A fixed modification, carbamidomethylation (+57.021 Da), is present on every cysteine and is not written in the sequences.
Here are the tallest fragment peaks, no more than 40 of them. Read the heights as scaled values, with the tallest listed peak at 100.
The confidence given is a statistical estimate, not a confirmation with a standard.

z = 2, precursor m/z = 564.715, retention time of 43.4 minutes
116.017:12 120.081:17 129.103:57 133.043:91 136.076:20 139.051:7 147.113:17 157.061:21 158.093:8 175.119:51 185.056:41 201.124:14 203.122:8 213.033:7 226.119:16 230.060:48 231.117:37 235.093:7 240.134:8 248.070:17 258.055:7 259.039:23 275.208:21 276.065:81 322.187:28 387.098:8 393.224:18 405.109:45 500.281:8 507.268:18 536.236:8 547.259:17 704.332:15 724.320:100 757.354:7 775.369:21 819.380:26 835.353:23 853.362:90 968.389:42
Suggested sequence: CDECGNAFR
Certainty: firm, 99%
Mods: only the fixed ones; Calculated mass: 1127.4124 Da; Intensity explained: 60%; Precursor neutral mass: 1127.415 Da; Order taken from the database: C4-G5
Matched peaks: 120.08 (Imm-F), 133.04 (a1), 158.09 (y1-NH3), 175.12 (y1), 248.07 (a2), 258.06 (b2-H2O), 276.07 (b2), 322.19 (y2), 387.10 (b3-H2O), 393.22 (y3), 405.11 (b3), 507.27 (y4), 547.26 (y5-NH3), 724.32 (y6), 835.35 (y7-H2O), 853.36 (y7), 968.39 (y8)

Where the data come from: Origin (species): Homo sapiens. Experimental condition: strain: HEK293T; material: cells; method: Q Exactive, data-dependent MS/MS. enzyme=trypsin. The spectra were recorded with HCD fragmentation.